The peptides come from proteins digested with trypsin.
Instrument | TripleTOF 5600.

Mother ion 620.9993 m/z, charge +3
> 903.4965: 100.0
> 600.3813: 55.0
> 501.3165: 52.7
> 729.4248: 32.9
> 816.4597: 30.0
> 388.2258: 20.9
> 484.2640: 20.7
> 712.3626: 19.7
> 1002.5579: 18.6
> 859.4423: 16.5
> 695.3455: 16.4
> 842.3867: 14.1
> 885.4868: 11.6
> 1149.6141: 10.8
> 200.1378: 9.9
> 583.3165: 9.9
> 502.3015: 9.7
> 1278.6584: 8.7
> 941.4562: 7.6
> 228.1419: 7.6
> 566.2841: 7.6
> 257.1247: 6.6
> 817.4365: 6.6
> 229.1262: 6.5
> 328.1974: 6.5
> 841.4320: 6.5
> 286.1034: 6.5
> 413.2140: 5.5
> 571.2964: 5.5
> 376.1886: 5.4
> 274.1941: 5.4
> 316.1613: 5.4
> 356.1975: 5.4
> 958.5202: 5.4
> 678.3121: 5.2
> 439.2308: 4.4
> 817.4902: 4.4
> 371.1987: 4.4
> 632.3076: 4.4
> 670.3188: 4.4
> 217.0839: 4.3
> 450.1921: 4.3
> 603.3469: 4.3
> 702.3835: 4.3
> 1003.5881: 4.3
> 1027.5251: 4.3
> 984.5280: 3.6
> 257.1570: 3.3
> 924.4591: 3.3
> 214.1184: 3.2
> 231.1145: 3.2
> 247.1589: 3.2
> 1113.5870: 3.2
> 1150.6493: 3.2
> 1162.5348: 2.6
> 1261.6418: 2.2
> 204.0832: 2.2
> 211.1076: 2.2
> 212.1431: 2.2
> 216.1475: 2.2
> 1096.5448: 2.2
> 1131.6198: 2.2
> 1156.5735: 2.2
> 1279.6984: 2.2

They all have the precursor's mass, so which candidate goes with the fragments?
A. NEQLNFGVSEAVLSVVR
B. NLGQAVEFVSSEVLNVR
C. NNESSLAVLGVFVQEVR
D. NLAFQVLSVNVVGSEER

B
Number of matched b and y ions: 0 for A, 14 for B, 0 for C and 1 for D.

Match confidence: firm
Peak annotations:
* 200.1378 = a2
* 211.1076 = b2-NH3
* 214.1184 = int NV
* 217.0839 = int SE
* 257.1247 = int GQA
* 257.1570 = a3
* 371.1987 = y3-NH3
* 376.1886 = int VEF
* 388.2258 = y3
* 413.2140 = b4
* 501.3165 = y4
* 566.2841 = b6-NH3
* 583.3165 = b6
* 600.3813 = y5
* 695.3455 = b7-NH3
* 712.3626 = b7
* 729.4248 = y6
* 816.4597 = y7
* 817.4365 = y15++
* 841.4320 = b8-H2O
* 859.4423 = b8
* 885.4868 = y8-H2O
* 903.4965 = y8
* 941.4562 = b9-NH3
* 984.5280 = y9-H2O
* 1002.5579 = y9
* 1027.5251 = b10-H2O
* 1131.6198 = y10-H2O
* 1149.6141 = y10
* 1261.6418 = y11-NH3
* 1278.6584 = y11